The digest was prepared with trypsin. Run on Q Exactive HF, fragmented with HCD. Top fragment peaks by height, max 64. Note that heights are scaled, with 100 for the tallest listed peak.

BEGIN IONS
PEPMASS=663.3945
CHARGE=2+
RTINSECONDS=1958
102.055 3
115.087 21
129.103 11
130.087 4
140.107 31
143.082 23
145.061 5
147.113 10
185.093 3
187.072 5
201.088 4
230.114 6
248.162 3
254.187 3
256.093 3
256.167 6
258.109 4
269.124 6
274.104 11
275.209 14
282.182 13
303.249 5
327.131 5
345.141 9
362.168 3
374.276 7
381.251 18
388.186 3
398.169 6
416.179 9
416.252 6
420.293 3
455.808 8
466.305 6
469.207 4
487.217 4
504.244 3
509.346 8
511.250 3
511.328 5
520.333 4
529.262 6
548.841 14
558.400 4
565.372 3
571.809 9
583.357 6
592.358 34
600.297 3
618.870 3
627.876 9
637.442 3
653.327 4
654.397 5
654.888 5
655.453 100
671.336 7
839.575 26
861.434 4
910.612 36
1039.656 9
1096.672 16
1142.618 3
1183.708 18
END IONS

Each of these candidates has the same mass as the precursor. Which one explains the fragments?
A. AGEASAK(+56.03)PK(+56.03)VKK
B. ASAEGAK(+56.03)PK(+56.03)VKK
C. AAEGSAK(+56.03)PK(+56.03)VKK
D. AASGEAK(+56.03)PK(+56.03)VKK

Option D, AASGEAK(+56.03)PK(+56.03)VKK. Ion matches (b and y): 14 for A, 16 for B, 16 for C and 21 for D.

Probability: 0.90
Marked peaks: 102.055 = imm E | 115.087 = a_2 | 129.103 = y_1-H2O | 130.087 = y_1-NH3 | 143.082 = b_2 | 145.061 = int SG | 147.113 = y_1 | 187.072 = int GE | 201.088 = int EA | 230.114 = b_3 | 254.187 = int K(+56.03)P-CO | 256.093 = int SGE-H2O | 256.167 = int AK(+56.03) | 258.109 = int GEA | 269.124 = b_4-H2O | 274.104 = int SGE | 275.209 = y_2 | 282.182 = int K(+56.03)P | 345.141 = int ASGE | 374.276 = y_3 | 381.251 = int PK(+56.03)V | 388.186 = a_5 | 398.169 = b_5-H2O | 416.179 = b_5 | 420.293 = y_6++ | 455.808 = y_7++ | 466.305 = int K(+56.03)PK(+56.03) | 469.207 = b_6-H2O | 487.217 = b_6 | 509.346 = int PK(+56.03)VK | 511.328 = y_8-H2O++ | 520.333 = y_8++ | 548.841 = y_9++ | 558.400 = y_4 | 565.372 = int K(+56.03)PK(+56.03)V | 583.357 = y_10-H2O++ | 592.358 = y_10++ | 618.870 = y_11-H2O++ | 627.876 = y_11++ | 653.327 = b_7-H2O | 654.397 = prec-H2O++ | 654.888 = prec-NH3++ | 655.453 = y_5 | 671.336 = b_7 | 839.575 = y_6 | 910.612 = y_7 | 1039.656 = y_8 | 1096.672 = y_9 | 1183.708 = y_10